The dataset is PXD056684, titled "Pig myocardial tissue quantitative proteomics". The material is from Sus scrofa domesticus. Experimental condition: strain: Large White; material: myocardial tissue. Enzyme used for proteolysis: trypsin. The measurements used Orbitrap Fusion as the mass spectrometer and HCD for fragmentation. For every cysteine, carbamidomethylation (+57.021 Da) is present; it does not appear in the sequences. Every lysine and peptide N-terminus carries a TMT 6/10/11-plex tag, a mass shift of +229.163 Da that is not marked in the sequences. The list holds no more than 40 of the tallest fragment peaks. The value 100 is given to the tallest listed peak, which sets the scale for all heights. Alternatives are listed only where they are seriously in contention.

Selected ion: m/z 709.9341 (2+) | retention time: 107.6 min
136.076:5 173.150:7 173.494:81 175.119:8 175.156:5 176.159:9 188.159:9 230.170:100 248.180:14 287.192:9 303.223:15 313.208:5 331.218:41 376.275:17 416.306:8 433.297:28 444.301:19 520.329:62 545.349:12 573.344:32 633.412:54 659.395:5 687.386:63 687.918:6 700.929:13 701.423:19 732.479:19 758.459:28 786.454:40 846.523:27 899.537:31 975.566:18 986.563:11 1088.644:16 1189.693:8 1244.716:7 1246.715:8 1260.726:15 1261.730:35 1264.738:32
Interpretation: TLENVLSGK
Est. probability: 0.99
Calculated monoisotopic mass: 1417.8546 Da
Intensity explained: 72%
Observed mass: 1417.854 Da
Stretches of unproven order: none
Ion assignments: 230.170 [tag ion] | 303.223 [a1] | 331.218 [b1] | 376.275 [y1] | 416.306 [a2] | 433.297 [y2] | 444.301 [b2] | 520.329 [y3] | 545.349 [a3] | 573.344 [b3] | 633.412 [y4] | 659.395 [a4] | 687.386 [b4] | 700.929 [prec-H2O++] | 701.423 [prec-NH3++] | 732.479 [y5] | 758.459 [a5] | 786.454 [b5] | 846.523 [y6] | 899.537 [b6] | 975.566 [y7] | 986.563 [b7] | 1088.644 [y8]